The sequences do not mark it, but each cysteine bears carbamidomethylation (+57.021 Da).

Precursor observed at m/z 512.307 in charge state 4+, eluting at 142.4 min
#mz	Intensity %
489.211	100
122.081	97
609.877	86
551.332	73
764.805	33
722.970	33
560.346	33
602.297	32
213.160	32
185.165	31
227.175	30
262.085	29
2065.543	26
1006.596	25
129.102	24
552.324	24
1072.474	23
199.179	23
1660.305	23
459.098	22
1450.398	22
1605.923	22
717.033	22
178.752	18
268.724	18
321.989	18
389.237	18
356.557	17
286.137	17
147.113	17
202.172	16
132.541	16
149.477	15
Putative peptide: TCNLILIVLDVLKPLGHK 0.90
PTMs: only the fixed ones; Formula: C94H164N24O24S; Bonds covered: 8 of 17; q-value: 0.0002; Protein match: Developmentally-regulated GTP-binding protein 1 (Drg1, P32233); Protein positions: 141-158; Taxon: Mus musculus; Observed mass: 2045.199 Da
What each peak is: 489.21 = b4 | 609.88 = y11^2 | 551.33 = y5 | 722.97 = y13^2 | 560.35 = y10^2 | 602.30 = b5 | 213.16 = int(IV) | 185.17 = int(IV-CO) | 227.18 = int(LI) | 262.09 = b2 | 1006.60 = y9 | 129.10 = y1-H2O | 199.18 = int(LI-CO) | 147.11 = y1

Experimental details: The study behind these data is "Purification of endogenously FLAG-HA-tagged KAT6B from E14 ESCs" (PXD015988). The sample comes from Mus musculus. Recorded for this sample: strain: E14 embryonic stem cells; material: nuclear extract; genotype: endogenous N-terminal FLAG-HA-tagged Kat6b; treatment: FLAG affinity purification, bait KAT6B; extract: anti-FLAG pull-down eluate, in-gel trypsin digest. The proteins were cleaved with trypsin. These are HCD spectra acquired on Orbitrap Fusion Lumos.